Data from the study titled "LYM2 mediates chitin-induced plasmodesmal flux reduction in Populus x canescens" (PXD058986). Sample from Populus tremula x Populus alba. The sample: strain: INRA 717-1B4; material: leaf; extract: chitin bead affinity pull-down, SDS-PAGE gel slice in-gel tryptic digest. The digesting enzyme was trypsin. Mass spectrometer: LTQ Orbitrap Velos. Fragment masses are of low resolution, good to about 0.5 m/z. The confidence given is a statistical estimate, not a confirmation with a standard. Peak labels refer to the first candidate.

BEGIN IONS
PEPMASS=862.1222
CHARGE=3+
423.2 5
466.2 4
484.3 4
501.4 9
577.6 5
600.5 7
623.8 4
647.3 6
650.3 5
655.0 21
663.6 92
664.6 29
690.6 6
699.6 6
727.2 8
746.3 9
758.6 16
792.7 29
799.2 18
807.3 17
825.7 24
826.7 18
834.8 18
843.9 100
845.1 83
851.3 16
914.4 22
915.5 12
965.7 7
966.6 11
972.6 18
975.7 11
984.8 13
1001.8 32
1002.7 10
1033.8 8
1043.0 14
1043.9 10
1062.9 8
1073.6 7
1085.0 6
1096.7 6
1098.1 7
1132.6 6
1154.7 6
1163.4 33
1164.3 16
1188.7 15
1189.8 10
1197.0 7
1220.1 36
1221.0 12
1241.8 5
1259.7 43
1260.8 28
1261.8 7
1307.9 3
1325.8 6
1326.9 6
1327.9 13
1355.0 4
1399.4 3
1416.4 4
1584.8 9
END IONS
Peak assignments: y4 (501.4) | y5 +V (600.5) | y7 +SA (758.6) | y9 +NE (1001.8) | y12 +PNI (1325.8) | y12++ (663.6) | y15++ +TDA (807.3) | y18++ +ELL (984.8) | b6 (746.3) | b8 +LL (972.6) | b9 +T (1073.6) | b10 +D (1188.7) | b11 +A (1259.7) | b14++ +PNI (792.7) | b16++ +NE (914.4) | b19++ +SAV (1043.0) | b21++ +QL (1163.4) | b22++ +I (1220.1) | y10-H2O (1096.7) | y12-H2O (1307.9) | y18-H2O++ (975.7) | b11-H2O (1241.8) | b13-H2O++ (727.2) | b19-H2O++ (1033.8) | y9 isotope (1002.7) | b10 isotope (1189.8) | b11 isotope (1260.8)
Shortlist:
1) YPLNEELLTDAPNINESAVQLIK (0.90)
Mods: none; Calculated monoisotopic mass: 2583.3432 Da; Precursor mass error: +0.6 ppm; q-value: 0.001; Observed mass: 2583.345 Da; Residues whose order the peaks leave open: Y1-E5, P12-I14, N15-E16, S17-A18, Q20-L21